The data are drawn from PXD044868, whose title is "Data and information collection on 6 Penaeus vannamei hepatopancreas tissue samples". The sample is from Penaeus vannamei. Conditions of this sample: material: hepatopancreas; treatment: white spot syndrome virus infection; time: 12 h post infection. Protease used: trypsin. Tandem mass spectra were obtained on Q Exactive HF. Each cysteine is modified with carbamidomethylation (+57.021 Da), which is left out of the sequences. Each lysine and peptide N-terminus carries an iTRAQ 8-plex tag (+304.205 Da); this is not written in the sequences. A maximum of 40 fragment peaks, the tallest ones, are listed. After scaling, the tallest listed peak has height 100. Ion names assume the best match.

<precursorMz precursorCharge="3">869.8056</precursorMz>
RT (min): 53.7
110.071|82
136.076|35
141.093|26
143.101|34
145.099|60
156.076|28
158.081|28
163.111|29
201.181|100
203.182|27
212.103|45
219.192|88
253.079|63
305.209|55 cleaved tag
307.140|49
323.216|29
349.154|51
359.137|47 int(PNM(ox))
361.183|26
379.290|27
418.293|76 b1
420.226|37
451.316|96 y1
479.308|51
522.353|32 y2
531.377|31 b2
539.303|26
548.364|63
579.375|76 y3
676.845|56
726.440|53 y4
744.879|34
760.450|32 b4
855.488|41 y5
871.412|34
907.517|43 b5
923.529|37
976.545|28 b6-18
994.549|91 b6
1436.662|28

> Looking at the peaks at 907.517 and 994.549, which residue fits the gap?
With a residue mass of 87.032, serine (S) matches the gap of 87.032.

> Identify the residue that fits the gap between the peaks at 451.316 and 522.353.
Difference 71.037, in line with alanine (A) (residue mass 71.037).

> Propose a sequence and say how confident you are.
LIDNFSPNM(ox)ISSLEFGAK
Confidence in the match: near certain

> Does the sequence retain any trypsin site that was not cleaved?
No.

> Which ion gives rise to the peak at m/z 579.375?
m/z 579.375 corresponds to y3, i.e. the last 3 residues (GAK), charge 1+.